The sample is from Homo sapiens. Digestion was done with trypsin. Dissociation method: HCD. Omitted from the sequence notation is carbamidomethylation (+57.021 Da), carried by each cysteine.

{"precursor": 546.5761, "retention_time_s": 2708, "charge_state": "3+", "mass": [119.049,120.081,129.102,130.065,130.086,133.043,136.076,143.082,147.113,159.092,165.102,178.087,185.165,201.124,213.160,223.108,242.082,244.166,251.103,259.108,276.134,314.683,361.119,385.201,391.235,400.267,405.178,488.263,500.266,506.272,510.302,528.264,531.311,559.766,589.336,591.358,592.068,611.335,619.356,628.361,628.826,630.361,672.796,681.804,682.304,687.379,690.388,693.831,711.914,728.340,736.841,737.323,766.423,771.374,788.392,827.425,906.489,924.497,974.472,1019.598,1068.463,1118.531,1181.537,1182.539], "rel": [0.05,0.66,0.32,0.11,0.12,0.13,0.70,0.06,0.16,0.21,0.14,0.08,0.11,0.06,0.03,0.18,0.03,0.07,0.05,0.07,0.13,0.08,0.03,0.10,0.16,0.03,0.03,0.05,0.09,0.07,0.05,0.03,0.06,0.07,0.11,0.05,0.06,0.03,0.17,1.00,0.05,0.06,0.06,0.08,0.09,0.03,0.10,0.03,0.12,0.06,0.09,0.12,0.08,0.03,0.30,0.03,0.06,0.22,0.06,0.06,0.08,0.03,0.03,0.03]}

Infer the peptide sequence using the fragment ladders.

The neutral mass is 1636.706 Da for the 3+ precursor at m/z 546.5761.

y series, C-terminal end first, starting from the mass of water plus a proton (19.018):
y1 147.113: +128.095 = K
y2 244.166: +97.053 = P
y3 400.267: +156.101 = R
y4 531.311: +131.044 = M
y5 628.361: +97.050 = P
y6 788.392: +160.031 = C(+57.02)
y7 974.472: +186.080 = W
y9 1118.531: +144.059 = a gap consistent with G + S
MH+ exceeds the last y ion by 519.18, corresponding to an unassigned stretch

b ions in order from the N-terminus, measured from a proton (1.007):
b2 276.134: +275.127 = a gap consistent with F + Q, or K + M(+15.99)
b3 405.178: +129.044 = E

The complement of y 1118.531 lies 115.01 from b 405.178: D

Combined: <gap 275.127>ED<gap 144.059>WCPMRPK. These steps give only the mass of each gap.

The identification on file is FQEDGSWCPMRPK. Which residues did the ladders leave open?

The gap of 275.127 is FQ, calculated 275.127.
The gap of 144.059 is GS, calculated 144.053.
Whole peptide: calculated 1636.713 Da, measured 1636.706.

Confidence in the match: probable, 90%
Labelled peaks: imm. F 120.08, y1-H2O 129.10, y1-NH3 130.09, imm. C(cam) 133.04, y1 147.11, imm. W 159.09, y2 244.17, b2-NH3 259.11, b2 276.13, y5++ 314.68, int(PMR) 385.20, y3 400.27, b3 405.18, y4 531.31, y9++ 559.77, y5-NH3 611.34, y5 628.36, y11-H2O++ 672.80, y11++ 681.80, y11++ isotope 682.30, y12-NH3++ 737.32, y6-NH3 771.37, y6 788.39, y7 974.47, y9 1118.53